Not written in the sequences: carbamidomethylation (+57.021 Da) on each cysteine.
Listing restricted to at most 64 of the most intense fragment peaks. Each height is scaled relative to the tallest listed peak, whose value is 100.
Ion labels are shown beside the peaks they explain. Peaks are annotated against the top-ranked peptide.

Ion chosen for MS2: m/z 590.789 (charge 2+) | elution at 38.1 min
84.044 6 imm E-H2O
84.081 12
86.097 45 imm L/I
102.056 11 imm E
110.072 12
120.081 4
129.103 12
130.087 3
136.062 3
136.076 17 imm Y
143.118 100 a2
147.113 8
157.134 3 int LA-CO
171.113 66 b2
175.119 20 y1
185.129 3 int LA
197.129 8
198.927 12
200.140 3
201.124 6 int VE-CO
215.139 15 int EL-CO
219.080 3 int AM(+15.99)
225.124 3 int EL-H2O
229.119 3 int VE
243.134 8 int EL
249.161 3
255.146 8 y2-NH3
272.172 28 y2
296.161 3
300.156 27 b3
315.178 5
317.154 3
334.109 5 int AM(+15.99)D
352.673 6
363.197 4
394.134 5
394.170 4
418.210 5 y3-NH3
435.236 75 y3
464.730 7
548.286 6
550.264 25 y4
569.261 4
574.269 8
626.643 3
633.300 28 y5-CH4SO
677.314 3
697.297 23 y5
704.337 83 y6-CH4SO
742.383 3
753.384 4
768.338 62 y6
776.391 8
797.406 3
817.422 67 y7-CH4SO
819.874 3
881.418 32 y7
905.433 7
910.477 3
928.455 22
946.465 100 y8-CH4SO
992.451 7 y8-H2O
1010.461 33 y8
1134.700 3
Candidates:
  AVELAM(+15.99)DYPR (prob. 0.99)
Mods: oxidation on M6; Elemental formula: C51H81N13O17S; Calculated monoisotopic mass: 1179.5594 Da; Intensity explained: 82%; Bonds covered: 8 of 9; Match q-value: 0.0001; Source protein: ABC transporter, solute-binding protein (FUT82_03370, A0A0B7GUR3); Residues: 476-485; Precursor neutral mass: 1179.563 Da; Order not shown by the fragments: A1-V2

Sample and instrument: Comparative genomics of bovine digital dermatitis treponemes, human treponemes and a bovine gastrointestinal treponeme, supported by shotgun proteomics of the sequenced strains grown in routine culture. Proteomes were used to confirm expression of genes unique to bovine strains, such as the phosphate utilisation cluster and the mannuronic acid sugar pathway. Proteolytic enzyme: trypsin. Recorded on Q Exactive.